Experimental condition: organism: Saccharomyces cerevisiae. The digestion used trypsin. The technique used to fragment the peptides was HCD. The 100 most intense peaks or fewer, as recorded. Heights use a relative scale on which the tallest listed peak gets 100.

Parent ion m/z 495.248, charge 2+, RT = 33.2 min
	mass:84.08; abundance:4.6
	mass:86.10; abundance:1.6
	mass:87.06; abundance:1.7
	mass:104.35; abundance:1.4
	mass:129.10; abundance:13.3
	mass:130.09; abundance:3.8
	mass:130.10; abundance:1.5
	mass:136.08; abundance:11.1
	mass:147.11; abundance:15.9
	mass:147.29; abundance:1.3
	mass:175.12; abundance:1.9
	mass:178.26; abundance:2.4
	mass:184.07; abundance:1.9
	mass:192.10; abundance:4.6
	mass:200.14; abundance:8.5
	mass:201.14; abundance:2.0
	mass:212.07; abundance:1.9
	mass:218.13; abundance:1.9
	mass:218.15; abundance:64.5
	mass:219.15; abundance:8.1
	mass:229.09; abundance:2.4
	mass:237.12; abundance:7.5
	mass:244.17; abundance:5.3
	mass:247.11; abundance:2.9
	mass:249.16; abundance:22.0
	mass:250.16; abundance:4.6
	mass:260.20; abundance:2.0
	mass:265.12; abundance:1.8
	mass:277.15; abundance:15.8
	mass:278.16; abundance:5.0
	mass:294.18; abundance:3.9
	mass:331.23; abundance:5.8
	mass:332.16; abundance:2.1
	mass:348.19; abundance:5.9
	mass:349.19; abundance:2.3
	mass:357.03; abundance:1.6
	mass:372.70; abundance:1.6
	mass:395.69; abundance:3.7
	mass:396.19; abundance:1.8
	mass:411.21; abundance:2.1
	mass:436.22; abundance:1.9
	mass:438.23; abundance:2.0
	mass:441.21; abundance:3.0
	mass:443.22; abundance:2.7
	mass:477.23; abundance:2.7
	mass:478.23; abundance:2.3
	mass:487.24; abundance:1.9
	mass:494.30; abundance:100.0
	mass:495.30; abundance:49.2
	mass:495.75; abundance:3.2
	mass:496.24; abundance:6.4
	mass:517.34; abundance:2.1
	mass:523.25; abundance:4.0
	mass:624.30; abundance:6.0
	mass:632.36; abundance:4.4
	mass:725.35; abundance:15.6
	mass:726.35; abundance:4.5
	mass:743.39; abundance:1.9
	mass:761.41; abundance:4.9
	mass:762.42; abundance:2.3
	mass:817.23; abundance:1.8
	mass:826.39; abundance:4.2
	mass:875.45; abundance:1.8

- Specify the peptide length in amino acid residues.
  8 residues long.

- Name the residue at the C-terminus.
  Lysine, i.e. K.

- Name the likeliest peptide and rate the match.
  {"NNEDEKLK": 0.99}

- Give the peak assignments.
  147.11 (y1) | 129.10 (y1-H2O) | 761.41 (y6) | 84.08 (imm. K-NH3) | 632.36 (y5) | 130.09 (y1-NH3) | 229.09 (b2) | 517.34 (y4) | 260.20 (y2) | 438.23 (y7^2+) | 743.39 (y6-H2O) | 212.07 (b2-NH3) | 875.45 (y7) | 87.06 (a1) | 86.10 (imm. L/I) | 372.70 (y6-NH3^2+) | 130.10 (y1-H2O M+1)